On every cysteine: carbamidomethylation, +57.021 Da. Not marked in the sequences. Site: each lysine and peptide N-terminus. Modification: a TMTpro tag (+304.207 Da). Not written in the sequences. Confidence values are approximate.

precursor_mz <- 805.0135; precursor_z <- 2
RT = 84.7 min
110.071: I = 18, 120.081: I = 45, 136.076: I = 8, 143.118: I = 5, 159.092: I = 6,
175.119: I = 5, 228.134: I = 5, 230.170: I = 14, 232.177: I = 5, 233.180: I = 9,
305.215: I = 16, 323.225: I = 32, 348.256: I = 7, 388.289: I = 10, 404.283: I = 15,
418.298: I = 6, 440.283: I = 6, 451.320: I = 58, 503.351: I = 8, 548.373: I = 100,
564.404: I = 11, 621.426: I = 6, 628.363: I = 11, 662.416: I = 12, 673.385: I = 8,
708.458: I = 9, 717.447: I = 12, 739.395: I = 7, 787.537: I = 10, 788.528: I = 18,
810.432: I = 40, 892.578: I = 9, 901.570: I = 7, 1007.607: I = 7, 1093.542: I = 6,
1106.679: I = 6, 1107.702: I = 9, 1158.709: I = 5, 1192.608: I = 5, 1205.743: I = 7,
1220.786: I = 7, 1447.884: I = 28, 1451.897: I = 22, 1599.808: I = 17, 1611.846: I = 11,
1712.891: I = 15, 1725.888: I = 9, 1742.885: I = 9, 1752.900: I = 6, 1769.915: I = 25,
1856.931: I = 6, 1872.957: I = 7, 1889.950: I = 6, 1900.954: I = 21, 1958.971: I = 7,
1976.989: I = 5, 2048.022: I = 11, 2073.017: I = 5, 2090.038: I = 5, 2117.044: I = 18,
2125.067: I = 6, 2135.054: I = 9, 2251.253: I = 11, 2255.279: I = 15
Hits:
1) VVVDALSGLK - almost certain
PTMs: only the fixed ones; Calculated monoisotopic mass: 1608.0107 Da; Matched intensity: 20%; Cleavages seen: 8 of 9; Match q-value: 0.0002; From protein: Creatine kinase U-type, mitochondrial (Ckmt1, P25809); Protein positions: 191-200; Protein's organism: Rattus norvegicus; Residues whose order the peaks leave open: A5-L6
Annotated peaks:
| m/z | ion |
|---|---|
| 451.320 | y1 |
| 564.404 | y2 |
| 621.426 | y3 |
| 708.458 | y4 |
| 892.578 | y6 |
| 1007.607 | y7 |
| 1106.679 | y8 |
| 1205.743 | y9 |
| 404.283 | b1 |
| 503.351 | b2 |
| 717.447 | b4 |
| 901.570 | b6 |
| 1158.709 | b9 |
| 305.215 | intact tag |

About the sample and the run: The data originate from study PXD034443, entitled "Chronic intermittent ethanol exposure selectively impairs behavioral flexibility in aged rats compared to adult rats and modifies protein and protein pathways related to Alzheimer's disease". Sample from Rattus norvegicus. Sample details: material: hippocampus; time: aged (70 weeks old at start); tmt mix: ethanol gavage and water gavage rats; fraction: 21. Enzyme used for proteolysis: trypsin. What were the spectra measured on? Q Exactive HF.